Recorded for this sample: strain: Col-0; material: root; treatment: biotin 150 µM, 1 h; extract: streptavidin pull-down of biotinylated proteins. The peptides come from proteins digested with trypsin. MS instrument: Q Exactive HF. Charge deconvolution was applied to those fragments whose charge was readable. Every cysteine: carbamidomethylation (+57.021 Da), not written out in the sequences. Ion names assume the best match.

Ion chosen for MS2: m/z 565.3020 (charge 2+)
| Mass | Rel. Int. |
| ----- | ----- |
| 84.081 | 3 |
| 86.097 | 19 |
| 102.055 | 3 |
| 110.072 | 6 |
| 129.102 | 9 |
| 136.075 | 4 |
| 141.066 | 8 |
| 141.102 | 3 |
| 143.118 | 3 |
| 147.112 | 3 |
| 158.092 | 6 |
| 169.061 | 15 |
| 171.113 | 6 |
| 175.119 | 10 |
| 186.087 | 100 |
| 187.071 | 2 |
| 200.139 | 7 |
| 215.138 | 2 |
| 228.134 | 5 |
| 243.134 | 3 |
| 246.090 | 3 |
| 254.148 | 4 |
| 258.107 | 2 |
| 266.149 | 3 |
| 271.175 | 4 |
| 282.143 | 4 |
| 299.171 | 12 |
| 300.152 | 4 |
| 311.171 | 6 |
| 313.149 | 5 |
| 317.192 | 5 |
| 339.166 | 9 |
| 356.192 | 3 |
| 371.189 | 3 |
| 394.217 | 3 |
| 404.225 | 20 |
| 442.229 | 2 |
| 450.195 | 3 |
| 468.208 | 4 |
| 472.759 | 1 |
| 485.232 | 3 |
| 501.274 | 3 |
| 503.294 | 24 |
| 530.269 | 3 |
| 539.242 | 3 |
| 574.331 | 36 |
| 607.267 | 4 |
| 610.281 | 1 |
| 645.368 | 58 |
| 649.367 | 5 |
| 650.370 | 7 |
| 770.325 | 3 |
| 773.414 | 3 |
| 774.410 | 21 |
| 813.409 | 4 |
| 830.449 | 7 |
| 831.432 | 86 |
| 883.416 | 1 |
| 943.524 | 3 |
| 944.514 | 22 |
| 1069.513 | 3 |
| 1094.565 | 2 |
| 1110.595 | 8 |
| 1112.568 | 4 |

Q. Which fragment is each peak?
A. 186.087 [b(2)] | 831.432 [y(9)] | 645.368 [y(7)] | 574.331 [y(6)] | 503.294 [y(5)] | 944.514 [y(10)] | 774.410 [y(8)] | 404.225 [y(4)] | 86.097 [imm(L/I)] | 169.061 [b(2)-NH3] | 299.171 [b(3)] | 175.119 [y(1)] | 339.166 [b(4)-NH3] | 200.139 [internal NL-CO] | 158.092 [a(2)] | 171.113 [internal LG] | 317.192 [y(3)] | 228.134 [internal NL] | 813.409 [b(9)] | 282.143 [b(3)-NH3] | 468.208 [b(5)-NH3] | 271.175 [a(3)] | 356.192 [b(4)] | 539.242 [b(6)-NH3] | 485.232 [b(5)] | 143.118 [internal LG-CO] | 258.107 [internal GQ[+0.9840]A] | 187.071 [internal GQ[+0.9840]] | 610.281 [b(7)-NH3] | 472.759 [y(10)(2+)]

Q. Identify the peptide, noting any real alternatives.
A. ANLGQ[+0.9840]AAVSAAR (0.99)

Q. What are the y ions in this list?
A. y1, y3, y4, y5, y6, y7, y8, y9 and y10.